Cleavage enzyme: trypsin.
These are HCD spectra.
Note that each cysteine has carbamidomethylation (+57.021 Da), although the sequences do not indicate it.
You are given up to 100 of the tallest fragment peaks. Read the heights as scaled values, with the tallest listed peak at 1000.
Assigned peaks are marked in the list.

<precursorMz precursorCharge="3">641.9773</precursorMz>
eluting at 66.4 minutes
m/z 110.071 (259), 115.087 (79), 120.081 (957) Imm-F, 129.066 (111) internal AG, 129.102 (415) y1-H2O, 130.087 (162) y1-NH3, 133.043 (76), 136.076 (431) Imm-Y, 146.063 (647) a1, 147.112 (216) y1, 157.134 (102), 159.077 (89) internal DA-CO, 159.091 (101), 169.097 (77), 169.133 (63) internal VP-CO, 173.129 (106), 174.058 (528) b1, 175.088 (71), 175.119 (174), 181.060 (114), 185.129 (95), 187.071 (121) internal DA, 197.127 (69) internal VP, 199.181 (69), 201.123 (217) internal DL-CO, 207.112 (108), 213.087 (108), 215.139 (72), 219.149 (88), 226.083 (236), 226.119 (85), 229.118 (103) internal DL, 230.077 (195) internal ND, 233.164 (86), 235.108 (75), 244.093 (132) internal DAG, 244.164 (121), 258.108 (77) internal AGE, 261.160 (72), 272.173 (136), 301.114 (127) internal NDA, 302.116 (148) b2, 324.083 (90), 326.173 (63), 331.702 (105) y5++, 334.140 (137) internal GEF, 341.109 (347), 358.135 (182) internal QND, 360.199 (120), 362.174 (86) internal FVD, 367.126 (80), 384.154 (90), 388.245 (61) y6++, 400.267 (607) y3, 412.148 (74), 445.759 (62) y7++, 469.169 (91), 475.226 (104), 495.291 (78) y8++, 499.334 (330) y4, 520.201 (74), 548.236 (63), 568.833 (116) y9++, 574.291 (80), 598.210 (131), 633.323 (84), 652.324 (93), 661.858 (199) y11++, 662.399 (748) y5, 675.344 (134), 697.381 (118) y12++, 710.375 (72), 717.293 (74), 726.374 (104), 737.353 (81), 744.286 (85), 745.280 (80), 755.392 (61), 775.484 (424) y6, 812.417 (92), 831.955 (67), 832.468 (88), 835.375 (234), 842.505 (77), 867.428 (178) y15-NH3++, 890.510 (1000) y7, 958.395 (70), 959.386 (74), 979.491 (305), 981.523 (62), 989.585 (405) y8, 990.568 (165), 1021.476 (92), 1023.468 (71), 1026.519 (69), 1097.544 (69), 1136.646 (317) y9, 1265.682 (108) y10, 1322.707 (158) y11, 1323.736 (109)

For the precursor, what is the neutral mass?
1922.910 Da, found by subtracting 1.00728 from the m/z and multiplying the difference by 3.

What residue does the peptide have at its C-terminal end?
Residue: lysine (K).

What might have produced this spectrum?
- [+42.0106]-MQNDAGEFVDLYVPRK	99%

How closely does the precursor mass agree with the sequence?
The expected m/z is 641.9805, making the error -5.0 ppm.

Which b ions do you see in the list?
b1 and b2.